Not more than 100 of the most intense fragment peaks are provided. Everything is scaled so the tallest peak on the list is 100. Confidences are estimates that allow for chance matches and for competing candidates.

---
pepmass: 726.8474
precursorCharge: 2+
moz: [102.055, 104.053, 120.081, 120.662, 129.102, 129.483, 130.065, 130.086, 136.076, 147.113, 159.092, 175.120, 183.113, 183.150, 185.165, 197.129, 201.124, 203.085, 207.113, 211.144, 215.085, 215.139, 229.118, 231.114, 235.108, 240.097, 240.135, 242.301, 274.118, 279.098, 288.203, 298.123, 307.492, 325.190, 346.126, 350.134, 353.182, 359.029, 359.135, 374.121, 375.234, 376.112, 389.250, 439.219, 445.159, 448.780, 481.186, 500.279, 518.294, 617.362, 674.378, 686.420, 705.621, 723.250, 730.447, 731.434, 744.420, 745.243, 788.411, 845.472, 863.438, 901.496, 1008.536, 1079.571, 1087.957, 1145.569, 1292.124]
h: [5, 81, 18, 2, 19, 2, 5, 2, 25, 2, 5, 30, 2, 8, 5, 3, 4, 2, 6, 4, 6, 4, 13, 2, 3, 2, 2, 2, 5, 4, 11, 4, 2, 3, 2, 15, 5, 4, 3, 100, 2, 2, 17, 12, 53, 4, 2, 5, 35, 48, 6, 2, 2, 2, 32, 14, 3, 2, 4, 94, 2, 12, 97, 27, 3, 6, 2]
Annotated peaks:
mz,ion
175.120,y1+
288.203,y2+
389.250,y3+
518.294,y4+
617.362,y5+
730.447,y6+
845.472,y7+
1008.536,y8+
1079.571,y9+
374.121,b3+
445.159,b4+
723.250,b6+
500.279,y4-H2O+
215.085,a2+
346.126,a3+
197.129,int(TI-H2O)
201.124,int(DL-CO)
203.085,int(MA)
207.113,int(AY-CO)
215.139,int(TI)
229.118,int(DL)
235.108,int(AY)
279.098,int(YD)
350.134,int(AYD)
102.055,immonium E
104.053,immonium M
136.076,immonium Y
Plausible peptides:
1. C(pyrocam)VMAYDLVETIR | low, 40%

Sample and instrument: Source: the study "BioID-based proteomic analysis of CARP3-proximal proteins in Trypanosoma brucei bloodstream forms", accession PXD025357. The origin of the sample is Trypanosoma brucei. Sample details: material: cells; time: bloodstream form. The peptides result from digestion with trypsin. The mass spectrometer was Q Exactive. These are deconvoluted peaks, so an ion of higher charge, the precursor included, can appear at its 1+ m/z.